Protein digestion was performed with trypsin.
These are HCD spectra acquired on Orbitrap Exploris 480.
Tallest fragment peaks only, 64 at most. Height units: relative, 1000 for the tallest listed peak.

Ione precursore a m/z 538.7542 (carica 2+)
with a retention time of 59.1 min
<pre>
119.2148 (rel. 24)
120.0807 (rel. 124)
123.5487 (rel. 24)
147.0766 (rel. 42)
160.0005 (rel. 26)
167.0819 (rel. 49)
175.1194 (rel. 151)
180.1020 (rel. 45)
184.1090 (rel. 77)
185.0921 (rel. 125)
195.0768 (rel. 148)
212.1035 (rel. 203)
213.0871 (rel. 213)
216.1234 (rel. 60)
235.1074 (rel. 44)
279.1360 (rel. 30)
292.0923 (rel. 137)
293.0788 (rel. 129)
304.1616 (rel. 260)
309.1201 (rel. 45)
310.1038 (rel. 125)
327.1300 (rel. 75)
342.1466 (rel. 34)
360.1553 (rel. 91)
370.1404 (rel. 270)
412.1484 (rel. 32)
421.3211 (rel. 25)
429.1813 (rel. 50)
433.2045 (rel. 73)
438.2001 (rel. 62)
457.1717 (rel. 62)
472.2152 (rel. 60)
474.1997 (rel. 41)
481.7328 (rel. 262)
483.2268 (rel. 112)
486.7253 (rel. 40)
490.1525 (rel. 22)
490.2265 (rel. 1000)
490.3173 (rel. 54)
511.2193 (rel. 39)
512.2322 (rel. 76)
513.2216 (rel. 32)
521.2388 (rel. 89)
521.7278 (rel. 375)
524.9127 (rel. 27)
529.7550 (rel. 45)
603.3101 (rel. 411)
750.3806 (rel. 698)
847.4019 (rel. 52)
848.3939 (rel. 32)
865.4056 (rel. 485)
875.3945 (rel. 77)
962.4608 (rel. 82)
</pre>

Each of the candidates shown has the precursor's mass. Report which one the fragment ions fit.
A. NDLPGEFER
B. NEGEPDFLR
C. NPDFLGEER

C; NPDFLGEER. How many b and y ions match? 4 for A, 3 for B and 12 for C.

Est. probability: 0.99
What each peak is:
m/z 490.2265: y4+
m/z 750.3806: y6+
m/z 865.4056: y7+
m/z 603.3101: y5+
m/z 481.7328: y8++
m/z 304.1616: y2+
m/z 213.0871: PD internal
m/z 212.1035: b2+
m/z 175.1194: y1+
m/z 195.0768: b2-NH3+
m/z 310.1038: b3-NH3+
m/z 185.0921: PD-CO internal
m/z 120.0807: F immonium
m/z 360.1553: PDF internal
m/z 962.4608: y8+
m/z 184.1090: a2+
m/z 327.1300: b3+
m/z 433.2045: y3+
m/z 457.1717: b4-NH3+
m/z 472.2152: y4-H2O+
m/z 847.4019: y7-H2O+
m/z 529.7550: precursor-H2O++
m/z 309.1201: b3-H2O+
m/z 474.1997: b4+